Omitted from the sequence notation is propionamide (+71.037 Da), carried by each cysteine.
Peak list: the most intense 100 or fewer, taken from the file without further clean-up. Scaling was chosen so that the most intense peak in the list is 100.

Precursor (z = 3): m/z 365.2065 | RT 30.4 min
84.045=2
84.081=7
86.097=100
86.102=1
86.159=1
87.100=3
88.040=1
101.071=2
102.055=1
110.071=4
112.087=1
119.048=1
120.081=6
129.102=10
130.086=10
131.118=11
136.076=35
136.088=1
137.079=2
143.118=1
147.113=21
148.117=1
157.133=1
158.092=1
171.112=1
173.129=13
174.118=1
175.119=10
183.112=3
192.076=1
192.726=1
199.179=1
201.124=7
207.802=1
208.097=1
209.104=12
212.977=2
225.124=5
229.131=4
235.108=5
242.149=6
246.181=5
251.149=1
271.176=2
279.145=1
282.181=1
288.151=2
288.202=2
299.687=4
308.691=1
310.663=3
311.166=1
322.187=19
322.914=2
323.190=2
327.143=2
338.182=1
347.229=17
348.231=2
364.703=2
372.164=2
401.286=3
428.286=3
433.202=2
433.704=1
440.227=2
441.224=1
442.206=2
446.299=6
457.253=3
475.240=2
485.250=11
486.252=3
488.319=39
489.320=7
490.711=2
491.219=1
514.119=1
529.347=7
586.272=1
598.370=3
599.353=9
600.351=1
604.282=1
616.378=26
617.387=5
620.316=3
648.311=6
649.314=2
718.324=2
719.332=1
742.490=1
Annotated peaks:
147.113  y_1 +K
246.181  y_2 +V
347.229  y_3 +T
174.118  y_3(2+)
446.299  y_4 +V
209.104  b_2 +AH
322.187  b_3 +L
485.250  b_4 +Y
648.311  b_5 +Y
129.102  y_1-H2O
130.086  y_1-NH3
428.286  y_4-H2O
457.253  a_4
620.316  a_5
173.129  internal VT-CO
183.112  internal VT-H2O
201.124  internal VT
251.149  internal HL
84.081  imm(K-NH3)
86.097  imm(L/I)
110.071  imm(H)
136.076  imm(Y)
87.100  imm(L/I) 13C
137.079  imm(Y) 13C
148.117  y_1 13C
323.190  b_3 13C
348.231  y_3 13C
486.252  b_4 13C
649.314  b_5 13C
Match: AHLYYVTVK (confidence 99%)
Modifications: none
Chemical formula: C53H80N12O13
Monoisotopic mass: 1092.5968 Da
Share of listed intensity explained: 59%
Cleavages seen: 7 of 8
Organism: Bos taurus
Stretches of unproven order: A1-H2

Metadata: Sampled organism(s): Bos taurus. Sample conditions: strain: German Holstein; material: kidney cortex and medulla; medium: total mixed ration, 15% crude protein. Proteins were proteolysed with trypsin. Spectra from Q Exactive HF.